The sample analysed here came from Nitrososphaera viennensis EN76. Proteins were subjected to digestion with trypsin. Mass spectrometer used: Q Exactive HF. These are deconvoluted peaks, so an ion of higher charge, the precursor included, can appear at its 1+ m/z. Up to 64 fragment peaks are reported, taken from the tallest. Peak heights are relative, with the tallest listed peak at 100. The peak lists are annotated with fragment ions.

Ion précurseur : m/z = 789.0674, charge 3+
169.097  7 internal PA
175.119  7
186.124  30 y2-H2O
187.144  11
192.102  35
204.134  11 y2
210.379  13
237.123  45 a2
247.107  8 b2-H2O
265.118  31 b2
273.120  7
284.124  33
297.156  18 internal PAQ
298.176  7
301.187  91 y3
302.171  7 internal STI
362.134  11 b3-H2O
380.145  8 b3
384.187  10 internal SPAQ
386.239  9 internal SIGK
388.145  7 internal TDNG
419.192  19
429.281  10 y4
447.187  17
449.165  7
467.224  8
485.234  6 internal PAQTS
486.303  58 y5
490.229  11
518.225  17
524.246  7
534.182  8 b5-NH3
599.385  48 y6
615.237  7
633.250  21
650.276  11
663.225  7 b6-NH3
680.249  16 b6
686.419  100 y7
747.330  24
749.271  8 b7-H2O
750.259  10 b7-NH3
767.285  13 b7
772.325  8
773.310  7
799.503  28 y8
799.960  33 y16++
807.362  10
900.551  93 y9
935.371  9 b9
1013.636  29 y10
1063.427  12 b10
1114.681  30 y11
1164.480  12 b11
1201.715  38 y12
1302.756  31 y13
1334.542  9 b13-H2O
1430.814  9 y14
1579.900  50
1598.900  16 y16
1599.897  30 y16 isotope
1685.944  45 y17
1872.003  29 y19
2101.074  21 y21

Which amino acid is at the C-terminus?
Lysine, i.e. K.

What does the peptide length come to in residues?
Residue count: 23.

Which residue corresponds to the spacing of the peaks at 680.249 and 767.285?
With a residue mass of 87.032, serine (S) matches the gap of 87.036.

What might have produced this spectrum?
YTDNGESPAQTSTITISIGKPGK
Confidence in the match: 99%
Other possibilities: none in contention

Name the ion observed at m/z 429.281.
Peak m/z 429.281 -> y4: the last 4 residues (KPGK), charge 1+.

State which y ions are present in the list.
y2, y3, y4, y5, y6, y7, y8, y9, y10, y11, y12, y13, y14, y16, y17, y19 and y21.